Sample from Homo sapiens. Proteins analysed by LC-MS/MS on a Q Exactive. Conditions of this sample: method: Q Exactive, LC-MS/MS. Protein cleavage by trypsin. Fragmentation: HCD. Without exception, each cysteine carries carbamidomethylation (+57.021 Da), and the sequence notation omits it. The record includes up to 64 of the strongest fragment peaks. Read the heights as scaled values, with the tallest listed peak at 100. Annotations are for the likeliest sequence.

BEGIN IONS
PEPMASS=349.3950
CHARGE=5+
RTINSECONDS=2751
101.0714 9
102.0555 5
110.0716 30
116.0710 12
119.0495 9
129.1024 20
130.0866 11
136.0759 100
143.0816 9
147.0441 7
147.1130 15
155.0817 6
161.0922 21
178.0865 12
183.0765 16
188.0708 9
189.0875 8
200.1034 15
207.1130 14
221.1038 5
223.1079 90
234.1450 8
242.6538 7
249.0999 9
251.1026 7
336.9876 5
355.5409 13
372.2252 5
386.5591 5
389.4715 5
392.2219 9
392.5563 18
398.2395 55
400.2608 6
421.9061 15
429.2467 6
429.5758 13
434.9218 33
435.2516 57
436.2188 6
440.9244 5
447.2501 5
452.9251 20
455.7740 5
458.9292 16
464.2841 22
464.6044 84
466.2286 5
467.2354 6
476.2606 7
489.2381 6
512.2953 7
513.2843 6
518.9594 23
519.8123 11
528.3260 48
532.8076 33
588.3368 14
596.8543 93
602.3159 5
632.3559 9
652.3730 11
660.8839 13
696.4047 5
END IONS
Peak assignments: 147.11 y(1); 528.33 y(8)(2+); 596.85 y(9)(2+); 398.24 y(9)(3+); 660.88 y(10)(2+); 440.92 y(10)(3+); 696.40 y(11)(2+); 464.60 y(11)(3+); 518.96 y(12)(3+); 189.09 b(2); 129.10 y(1)-H2O; 130.09 y(1)-NH3; 519.81 y(8)-NH3(2+); 588.34 y(9)-NH3(2+); 652.37 y(10)-NH3(2+); 161.09 a(2); 200.10 internal AQ; 223.11 internal SY-CO; 251.10 internal SY; 512.30 internal QQVR; 101.07 imm Q; 110.07 imm H; 136.08 imm Y
Match: TSYAQHQQVRQIRK (confidence 99%)
Chemical formula: C74H123N27O22; Monoisotopic mass: 1741.9336 Da; Precursor error: +2.9 ppm; Share of listed intensity explained: 60%; Bond coverage: 6 of 13; Taxon: Homo sapiens; Observed mass: 1741.939 Da; Residues the ladder does not order: T1-S2, Q7-R13